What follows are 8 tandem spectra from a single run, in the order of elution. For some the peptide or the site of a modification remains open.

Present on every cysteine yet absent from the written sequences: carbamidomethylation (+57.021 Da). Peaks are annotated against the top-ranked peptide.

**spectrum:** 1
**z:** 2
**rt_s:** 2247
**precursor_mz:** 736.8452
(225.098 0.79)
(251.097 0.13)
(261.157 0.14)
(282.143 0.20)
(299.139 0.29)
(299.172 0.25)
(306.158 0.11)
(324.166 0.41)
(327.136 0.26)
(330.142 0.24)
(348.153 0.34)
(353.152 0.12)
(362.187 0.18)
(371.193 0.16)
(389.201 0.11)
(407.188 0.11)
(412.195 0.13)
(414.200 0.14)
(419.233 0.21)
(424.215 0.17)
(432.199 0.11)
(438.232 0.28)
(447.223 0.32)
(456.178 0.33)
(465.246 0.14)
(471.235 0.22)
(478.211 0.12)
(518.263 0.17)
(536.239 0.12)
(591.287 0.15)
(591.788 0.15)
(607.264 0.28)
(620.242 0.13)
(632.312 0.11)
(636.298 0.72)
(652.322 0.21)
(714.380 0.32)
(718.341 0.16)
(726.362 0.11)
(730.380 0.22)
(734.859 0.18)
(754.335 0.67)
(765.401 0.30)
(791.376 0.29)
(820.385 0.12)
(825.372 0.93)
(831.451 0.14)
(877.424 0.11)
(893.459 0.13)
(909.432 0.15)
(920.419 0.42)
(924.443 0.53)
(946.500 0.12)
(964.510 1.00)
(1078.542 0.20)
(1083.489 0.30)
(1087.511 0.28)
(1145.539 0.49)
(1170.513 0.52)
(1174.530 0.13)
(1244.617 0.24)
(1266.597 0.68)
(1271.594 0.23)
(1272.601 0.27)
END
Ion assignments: 371.193 is b4-H2O, 389.201 is b4, 478.211 is y4, 591.287 is y5, 791.376 is y7, 920.419 is y8, 1083.489 is y9, 1170.513 is y10
Rank 1: TSLSYEEALDSEK isolated at M+1
ID confidence: high, 95%
Close rivals: none

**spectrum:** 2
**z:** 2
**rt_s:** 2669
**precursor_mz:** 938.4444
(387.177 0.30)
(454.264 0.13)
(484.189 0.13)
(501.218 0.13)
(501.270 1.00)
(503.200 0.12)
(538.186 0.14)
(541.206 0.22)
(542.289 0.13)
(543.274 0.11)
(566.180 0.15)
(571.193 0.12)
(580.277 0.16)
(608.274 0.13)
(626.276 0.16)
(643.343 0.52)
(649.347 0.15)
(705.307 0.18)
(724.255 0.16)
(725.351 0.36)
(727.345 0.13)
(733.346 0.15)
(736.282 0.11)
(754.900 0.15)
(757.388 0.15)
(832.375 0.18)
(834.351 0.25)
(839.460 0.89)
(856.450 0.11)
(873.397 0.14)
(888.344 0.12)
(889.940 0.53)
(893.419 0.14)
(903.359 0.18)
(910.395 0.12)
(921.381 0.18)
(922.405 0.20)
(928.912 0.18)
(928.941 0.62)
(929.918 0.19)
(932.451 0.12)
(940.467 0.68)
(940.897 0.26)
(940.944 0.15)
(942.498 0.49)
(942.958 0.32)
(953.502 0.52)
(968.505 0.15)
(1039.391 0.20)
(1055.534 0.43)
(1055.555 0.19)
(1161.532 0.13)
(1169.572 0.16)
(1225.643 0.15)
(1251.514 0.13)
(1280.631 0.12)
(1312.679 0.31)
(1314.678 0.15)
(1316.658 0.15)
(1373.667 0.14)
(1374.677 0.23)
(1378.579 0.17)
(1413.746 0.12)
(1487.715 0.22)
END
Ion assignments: 387.177 is b4, 484.189 is b5-NH3, 501.218 is b5, 541.206 is b6-NH3, 643.343 is y5, 705.307 is b7, 757.388 is y6, 834.351 is b8, 856.450 is y7, 903.359 is b9-H2O, 921.381 is b9, 928.941 is precursor-NH3^2, 953.502 is y8, 1169.572 is y10, 1316.658 is y11, 1373.667 is y12, 1374.677 is y12 13C, 1487.715 is y13
Rank 1: SPMANGFESPVNPEIER isolated at M+2
ID confidence: very high, 99%
Close rivals: none

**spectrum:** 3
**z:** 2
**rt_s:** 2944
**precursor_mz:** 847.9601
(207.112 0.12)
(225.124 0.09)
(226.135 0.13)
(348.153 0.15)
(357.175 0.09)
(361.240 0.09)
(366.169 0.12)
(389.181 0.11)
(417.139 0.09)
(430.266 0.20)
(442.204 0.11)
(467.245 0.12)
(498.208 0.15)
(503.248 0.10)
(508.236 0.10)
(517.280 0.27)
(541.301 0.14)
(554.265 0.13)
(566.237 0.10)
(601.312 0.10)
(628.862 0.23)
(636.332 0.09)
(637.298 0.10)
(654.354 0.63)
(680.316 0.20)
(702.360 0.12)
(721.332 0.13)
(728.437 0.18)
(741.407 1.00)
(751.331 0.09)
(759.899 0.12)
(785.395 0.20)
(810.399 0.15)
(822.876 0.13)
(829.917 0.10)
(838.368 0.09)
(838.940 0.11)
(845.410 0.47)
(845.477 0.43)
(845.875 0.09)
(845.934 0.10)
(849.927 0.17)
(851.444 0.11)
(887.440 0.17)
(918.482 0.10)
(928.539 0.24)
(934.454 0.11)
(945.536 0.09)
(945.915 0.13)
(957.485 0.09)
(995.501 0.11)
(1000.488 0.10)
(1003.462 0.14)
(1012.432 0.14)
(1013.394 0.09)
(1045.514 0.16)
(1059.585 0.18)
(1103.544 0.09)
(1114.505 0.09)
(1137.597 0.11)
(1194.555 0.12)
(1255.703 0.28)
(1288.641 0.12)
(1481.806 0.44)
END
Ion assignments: 430.266 is y4, 541.301 is y5-NH3, 554.265 is internal PEPVM, 636.332 is b6, 728.437 is y7, 741.407 is y14^2, 838.940 is precursor-H2O^2, 928.539 is y9, 1059.585 is y10, 1137.597 is b11, 1255.703 is y12, 1481.806 is y14
Rank 1: NVPEPVMSLAVQPVSK
ID confidence: high, 90%
Close rivals: none

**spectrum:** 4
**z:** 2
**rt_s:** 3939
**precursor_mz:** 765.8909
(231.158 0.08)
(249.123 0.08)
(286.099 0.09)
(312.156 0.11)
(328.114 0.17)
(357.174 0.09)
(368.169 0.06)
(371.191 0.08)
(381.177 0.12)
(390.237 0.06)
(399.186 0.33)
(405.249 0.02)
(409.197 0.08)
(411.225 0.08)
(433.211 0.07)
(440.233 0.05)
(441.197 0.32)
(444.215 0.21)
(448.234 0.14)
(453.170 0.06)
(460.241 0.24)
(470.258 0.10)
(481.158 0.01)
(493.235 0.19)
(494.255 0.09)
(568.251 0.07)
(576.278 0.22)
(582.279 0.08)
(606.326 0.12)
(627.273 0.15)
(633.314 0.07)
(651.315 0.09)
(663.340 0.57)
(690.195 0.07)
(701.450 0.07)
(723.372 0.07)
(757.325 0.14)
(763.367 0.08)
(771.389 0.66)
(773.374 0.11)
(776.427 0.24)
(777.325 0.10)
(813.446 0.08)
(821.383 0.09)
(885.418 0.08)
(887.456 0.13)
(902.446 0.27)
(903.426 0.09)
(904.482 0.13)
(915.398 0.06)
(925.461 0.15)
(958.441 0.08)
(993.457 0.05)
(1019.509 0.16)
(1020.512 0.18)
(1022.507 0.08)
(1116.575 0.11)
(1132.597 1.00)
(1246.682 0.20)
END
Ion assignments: 286.099 is b2, 357.174 is internal LDQ, 371.191 is a3, 381.177 is b3-H2O, 399.186 is b3, 470.258 is internal QILD, 493.235 is y5, 494.255 is b4-H2O, 606.326 is y6, 663.340 is y7, 776.427 is y8, 887.456 is y9-NH3, 904.482 is y9, 925.461 is b8, 1019.509 is y10, 1020.512 is y10 13C, 1132.597 is y11
Rank 1: (ac)-DQILDQLGLGSSSR
ID confidence: moderate, 80%
Close rivals: other (very low, 20%)

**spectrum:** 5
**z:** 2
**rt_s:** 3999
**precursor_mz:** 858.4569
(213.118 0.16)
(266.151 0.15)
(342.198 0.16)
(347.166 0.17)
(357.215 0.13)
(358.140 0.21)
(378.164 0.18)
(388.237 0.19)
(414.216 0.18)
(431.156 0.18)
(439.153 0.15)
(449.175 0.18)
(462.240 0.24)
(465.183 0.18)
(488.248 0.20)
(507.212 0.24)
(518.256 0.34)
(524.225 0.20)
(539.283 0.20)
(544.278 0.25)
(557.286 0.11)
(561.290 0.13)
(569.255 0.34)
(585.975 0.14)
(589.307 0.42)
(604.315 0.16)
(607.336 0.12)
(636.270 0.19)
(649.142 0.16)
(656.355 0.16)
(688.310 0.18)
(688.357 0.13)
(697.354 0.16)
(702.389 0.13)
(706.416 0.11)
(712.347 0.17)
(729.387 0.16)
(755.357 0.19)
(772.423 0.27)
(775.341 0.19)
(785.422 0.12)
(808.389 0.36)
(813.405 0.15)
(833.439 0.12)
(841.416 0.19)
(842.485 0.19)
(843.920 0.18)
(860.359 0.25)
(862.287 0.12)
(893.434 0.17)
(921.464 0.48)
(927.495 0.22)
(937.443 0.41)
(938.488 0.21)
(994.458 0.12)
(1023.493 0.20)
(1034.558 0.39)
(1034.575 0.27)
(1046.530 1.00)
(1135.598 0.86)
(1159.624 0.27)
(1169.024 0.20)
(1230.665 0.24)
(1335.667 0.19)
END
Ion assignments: 539.283 is b6-H2O, 557.286 is b6, 589.307 is y6, 656.355 is y13-H2O^2, 702.389 is y7, 1046.530 is y10, 1159.624 is y11, 1230.665 is y12
Rank 1: SIADVAIWSALAGTGQR
ID confidence: moderate, 70%
Close rivals: other (very low, 30%)

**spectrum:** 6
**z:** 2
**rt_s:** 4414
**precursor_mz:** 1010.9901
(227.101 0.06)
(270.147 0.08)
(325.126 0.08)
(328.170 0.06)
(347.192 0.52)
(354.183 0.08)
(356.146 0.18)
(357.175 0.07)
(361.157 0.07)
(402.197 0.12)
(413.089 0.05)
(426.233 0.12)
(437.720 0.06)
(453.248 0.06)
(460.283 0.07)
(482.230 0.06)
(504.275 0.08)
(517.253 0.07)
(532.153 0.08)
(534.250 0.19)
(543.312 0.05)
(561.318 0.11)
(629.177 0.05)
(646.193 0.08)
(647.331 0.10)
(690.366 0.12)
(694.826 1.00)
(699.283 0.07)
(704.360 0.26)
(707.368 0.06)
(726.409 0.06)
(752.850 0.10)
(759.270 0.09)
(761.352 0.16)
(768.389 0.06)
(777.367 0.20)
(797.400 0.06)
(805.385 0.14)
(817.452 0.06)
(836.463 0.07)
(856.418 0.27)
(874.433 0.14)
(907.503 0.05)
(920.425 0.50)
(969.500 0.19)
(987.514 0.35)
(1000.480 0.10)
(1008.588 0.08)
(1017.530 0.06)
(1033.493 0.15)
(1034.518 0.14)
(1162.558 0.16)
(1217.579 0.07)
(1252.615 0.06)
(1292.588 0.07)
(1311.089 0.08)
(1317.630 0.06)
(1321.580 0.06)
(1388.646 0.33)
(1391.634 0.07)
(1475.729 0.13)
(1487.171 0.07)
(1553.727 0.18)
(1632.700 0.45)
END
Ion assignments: none made
Rank 1: unidentified

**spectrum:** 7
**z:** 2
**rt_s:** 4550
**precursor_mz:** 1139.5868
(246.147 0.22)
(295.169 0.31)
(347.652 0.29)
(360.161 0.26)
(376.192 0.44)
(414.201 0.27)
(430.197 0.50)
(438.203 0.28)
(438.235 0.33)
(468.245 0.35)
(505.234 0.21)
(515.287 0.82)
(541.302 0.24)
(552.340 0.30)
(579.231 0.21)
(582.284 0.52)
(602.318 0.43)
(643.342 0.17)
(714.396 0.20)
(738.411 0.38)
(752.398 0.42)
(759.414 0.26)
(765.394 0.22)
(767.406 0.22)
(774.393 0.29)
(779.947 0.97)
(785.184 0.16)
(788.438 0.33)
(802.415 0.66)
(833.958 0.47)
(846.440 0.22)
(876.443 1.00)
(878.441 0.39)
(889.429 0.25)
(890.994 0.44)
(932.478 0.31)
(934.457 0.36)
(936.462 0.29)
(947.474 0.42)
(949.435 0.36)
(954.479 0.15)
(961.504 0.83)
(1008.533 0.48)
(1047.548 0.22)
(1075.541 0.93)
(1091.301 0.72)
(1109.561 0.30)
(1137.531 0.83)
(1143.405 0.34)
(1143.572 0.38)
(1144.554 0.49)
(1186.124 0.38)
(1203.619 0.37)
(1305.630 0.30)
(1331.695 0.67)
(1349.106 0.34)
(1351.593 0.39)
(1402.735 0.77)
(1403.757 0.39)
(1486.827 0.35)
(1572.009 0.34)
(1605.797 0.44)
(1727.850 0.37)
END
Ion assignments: 295.169 is y2, 468.245 is internal PEGAL, 552.340 is b5, 876.443 is y9, 947.474 is y10, 961.504 is b8, 1075.541 is y11, 1203.619 is b10, 1331.695 is b11, 1402.735 is b12
Rank 1: LLEPVYM(ox)VEIQAPEGALGGIY
ID confidence: high, 85%
Close rivals: other (very low, 15%)

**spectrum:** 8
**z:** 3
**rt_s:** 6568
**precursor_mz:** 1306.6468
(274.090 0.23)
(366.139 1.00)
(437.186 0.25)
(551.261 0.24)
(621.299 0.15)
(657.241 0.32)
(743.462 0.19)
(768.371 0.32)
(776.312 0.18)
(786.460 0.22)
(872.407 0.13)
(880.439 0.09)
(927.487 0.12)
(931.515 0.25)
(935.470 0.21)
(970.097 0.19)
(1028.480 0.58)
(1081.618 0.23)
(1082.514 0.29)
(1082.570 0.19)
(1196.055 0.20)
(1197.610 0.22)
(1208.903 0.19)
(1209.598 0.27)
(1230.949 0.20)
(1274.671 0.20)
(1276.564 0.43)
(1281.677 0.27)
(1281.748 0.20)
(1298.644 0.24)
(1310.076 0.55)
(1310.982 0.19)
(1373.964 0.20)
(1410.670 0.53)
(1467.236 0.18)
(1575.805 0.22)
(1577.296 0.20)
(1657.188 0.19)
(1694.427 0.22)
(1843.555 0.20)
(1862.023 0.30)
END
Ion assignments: none made
Rank 1: unidentified

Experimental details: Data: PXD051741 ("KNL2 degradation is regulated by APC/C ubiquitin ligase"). This sample is of Arabidopsis thaliana origin. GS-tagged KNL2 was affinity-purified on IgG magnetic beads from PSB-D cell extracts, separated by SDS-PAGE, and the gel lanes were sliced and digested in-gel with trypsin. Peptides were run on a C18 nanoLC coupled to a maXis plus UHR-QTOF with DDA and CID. Recorded for this sample: extract: IgG bead affinity purification, in-gel tryptic digest. enzyme=trypsin. Acquisition instrument: maXis.